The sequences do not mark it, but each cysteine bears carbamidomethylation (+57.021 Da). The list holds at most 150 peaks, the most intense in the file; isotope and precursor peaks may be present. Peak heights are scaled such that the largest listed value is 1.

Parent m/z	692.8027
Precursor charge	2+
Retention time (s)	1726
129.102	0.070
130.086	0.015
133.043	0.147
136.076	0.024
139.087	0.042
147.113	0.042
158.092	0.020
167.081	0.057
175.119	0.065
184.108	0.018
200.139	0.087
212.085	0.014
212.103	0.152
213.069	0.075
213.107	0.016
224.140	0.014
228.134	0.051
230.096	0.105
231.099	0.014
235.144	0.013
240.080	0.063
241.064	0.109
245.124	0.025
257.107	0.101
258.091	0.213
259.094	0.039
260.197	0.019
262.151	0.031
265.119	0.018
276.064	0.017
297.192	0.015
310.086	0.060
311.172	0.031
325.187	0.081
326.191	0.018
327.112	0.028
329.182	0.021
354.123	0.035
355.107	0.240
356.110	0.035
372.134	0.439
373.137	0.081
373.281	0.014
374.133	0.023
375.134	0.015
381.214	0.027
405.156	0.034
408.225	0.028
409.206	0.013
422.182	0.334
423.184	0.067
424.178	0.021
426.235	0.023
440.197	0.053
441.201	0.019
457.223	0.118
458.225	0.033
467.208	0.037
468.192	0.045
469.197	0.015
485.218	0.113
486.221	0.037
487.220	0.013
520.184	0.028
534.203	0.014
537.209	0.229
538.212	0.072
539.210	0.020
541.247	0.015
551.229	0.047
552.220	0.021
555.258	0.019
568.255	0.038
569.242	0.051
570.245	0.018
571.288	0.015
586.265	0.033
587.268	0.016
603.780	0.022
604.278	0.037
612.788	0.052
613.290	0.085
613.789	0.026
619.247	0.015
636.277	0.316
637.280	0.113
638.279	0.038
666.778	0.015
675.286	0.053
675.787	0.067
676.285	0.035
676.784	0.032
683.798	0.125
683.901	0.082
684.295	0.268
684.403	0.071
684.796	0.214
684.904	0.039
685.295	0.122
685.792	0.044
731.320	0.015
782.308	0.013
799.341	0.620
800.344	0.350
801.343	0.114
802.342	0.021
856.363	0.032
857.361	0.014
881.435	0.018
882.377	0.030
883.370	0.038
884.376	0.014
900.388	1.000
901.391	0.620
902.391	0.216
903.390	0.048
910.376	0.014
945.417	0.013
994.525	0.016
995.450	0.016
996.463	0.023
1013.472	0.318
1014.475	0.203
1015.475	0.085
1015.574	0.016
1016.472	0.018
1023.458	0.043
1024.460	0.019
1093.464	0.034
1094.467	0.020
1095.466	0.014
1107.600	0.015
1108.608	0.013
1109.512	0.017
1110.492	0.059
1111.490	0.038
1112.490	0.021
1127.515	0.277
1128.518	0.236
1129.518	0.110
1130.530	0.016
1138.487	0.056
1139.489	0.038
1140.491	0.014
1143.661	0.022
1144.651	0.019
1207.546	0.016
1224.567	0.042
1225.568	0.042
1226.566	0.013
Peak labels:
133.04	a1
136.08	Y immonium
158.09	y1-NH3
175.12	y1
184.11	PN-CO internal
200.14	NL-CO internal
212.10	PN internal
213.11	PN internal M+1
228.13	NL internal
230.10	a2
231.10	a2 M+1
240.08	b2-H2O
245.12	y2-NH3
258.09	b2
259.09	b2 M+1
262.15	y2
265.12	TY internal
276.06	DC internal
311.17	NLT-H2O internal
325.19	PNL internal
326.19	PNL internal M+1
329.18	NLT internal
354.12	b3-H2O
355.11	b3-NH3
356.11	b3-NH3 M+1
372.13	b3
373.14	b3 M+1
375.13	VDC internal
405.16	y3-NH3
422.18	y3
423.18	y3 M+1
426.24	PNLT internal
457.22	a4
458.23	a4 M+1
467.21	b4-H2O
468.19	b4-NH3
469.20	b4-NH3 M+1
485.22	b4
486.22	b4 M+1
520.18	y4-NH3
537.21	y4
538.21	y4 M+1
555.26	y9-H2O++
568.26	b5-H2O
569.24	b5-NH3
570.25	b5-NH3 M+1
586.27	b5
587.27	b5 M+1
603.78	y10-H2O++
604.28	y10-NH3++
612.79	y10++
619.25	y5-NH3
636.28	y5
637.28	y5 M+1
638.28	y5 M+2
683.80	parent-H2O++
684.30	parent-NH3++
684.80	parent-NH3++ M+1
685.30	parent-NH3++ M+2
685.79	parent-NH3++ M+3
731.32	b6-H2O
782.31	y6-NH3
799.34	y6
800.34	y6 M+1
801.34	y6 M+2
802.34	y6 M+3
882.38	y7-H2O
883.37	y7-NH3
884.38	y7-NH3 M+1
900.39	y7
901.39	y7 M+1
902.39	y7 M+2
903.39	y7 M+3
945.42	b8-H2O
1013.47	y8
1014.48	y8 M+1
1015.48	y8 M+2
1016.47	y8 M+3
1109.51	y9-H2O
1110.49	y9-NH3
1111.49	y9-NH3 M+1
1112.49	y9-NH3 M+2
1127.52	y9
1128.52	y9 M+1
1129.52	y9 M+2
1130.53	y9 M+3
1207.55	y10-NH3
1224.57	y10
1225.57	y10 M+1
1226.57	y10 M+2
What it could be:
* CPNLTYVDCSR: very strong, 99%
PTMs: only the fixed ones | Chemical formula: C56H89N17O20S2 | Calculated mass: 1383.5911 Da | Matched intensity: 83% | Cleavages seen: 10 of 10 | Precursor neutral mass: 1383.591 Da

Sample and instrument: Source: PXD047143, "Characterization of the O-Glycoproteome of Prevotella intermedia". Taxon: Prevotella intermedia ATCC 25611 = DSM 20706. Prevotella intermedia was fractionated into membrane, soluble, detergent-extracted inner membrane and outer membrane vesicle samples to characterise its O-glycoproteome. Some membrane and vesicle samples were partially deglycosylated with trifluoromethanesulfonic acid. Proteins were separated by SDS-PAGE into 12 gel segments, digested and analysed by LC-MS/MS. Peptides were generated by digestion with trypsin. Acquisition was done on Orbitrap Fusion Lumos.